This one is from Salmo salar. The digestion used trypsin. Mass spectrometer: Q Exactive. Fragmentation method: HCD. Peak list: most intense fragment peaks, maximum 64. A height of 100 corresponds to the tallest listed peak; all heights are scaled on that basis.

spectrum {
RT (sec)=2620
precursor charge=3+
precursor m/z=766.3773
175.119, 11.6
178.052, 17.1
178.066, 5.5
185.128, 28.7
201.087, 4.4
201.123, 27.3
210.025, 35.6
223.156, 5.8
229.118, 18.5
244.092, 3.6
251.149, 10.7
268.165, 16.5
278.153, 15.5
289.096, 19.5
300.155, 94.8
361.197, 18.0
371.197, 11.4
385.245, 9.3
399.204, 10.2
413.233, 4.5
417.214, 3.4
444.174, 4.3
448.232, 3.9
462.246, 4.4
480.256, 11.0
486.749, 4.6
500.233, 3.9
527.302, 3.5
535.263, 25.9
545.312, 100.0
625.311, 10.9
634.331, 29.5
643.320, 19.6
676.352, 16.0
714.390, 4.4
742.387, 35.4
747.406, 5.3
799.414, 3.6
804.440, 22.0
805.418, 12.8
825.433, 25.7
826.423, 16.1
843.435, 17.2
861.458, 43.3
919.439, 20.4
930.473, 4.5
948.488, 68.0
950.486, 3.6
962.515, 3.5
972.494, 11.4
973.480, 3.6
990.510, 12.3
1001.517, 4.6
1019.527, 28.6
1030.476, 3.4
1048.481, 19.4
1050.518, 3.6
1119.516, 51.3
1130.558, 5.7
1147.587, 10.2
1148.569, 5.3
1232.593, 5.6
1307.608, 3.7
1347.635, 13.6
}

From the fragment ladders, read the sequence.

The precursor sits at m/z 766.3773 with charge 3+, so the neutral mass is 2296.110 Da.

y series, read from the C-terminus, beginning at water plus a proton (19.018):
y1 175.119: +156.101 = R
y2 361.197: +186.078 = W
y3 448.232: +87.035 = S
y4 535.263: +87.031 = S
y5 634.331: +99.068 = V
y7 804.440: +170.109 = tentatively A + V, or G + L/I, order unknown
y8 861.458: +57.018 = G
y9 948.488: +87.030 = S
y10 1019.527: +71.039 = A
y11 1147.587: +128.060 = Q
y12 1307.608: +160.021 = C(+57.02)
Intact peptide (MH+) less the final y ion: 989.51 = a gap, not read here

The b series goes from the N-terminus, and its starting value is a proton (1.007):
b2 251.149: +250.142 = tentatively H + L/I, order unknown
b4 480.256: +229.107 = tentatively Q + T, order unknown
b5 643.320: +163.064 = Y
b6 742.387: +99.067 = V
b7 843.435: +101.048 = T
b8 990.510: +147.075 = F

What the steps support is (250.142 Da)(229.107 Da)YVTFC[Carbamidomethyl]QASG(170.109 Da)VSSWR; they leave the rest open.

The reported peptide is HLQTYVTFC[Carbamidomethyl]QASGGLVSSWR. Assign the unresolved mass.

250.142: HL, 250.143 by calculation
229.107: QT, 229.106 by calculation
170.109: GL, 170.106 by calculation
Its calculated mass is 2296.106 Da, and the precursor gives 2296.110.

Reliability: very high
Ion assignments:
y1	175.119
int VT	201.123
a2	223.156
b2	251.149
int C[Carbamidomethyl]Q	289.096
y2	361.197
y3	448.232
b4-H2O	462.246
b4	480.256
b8-H2O++	486.749
y4	535.263
b5-H2O	625.311
y5	634.331
b5	643.320
a6	714.390
b6	742.387
y7	804.440
b7-H2O	825.433
b7	843.435
y8	861.458
y9-H2O	930.473
y9	948.488
a8	962.515
b8-H2O	972.494
b8-NH3	973.480
b8	990.510
y10-H2O	1001.517
y10	1019.527
y11-NH3	1130.558
y11	1147.587
y12	1307.608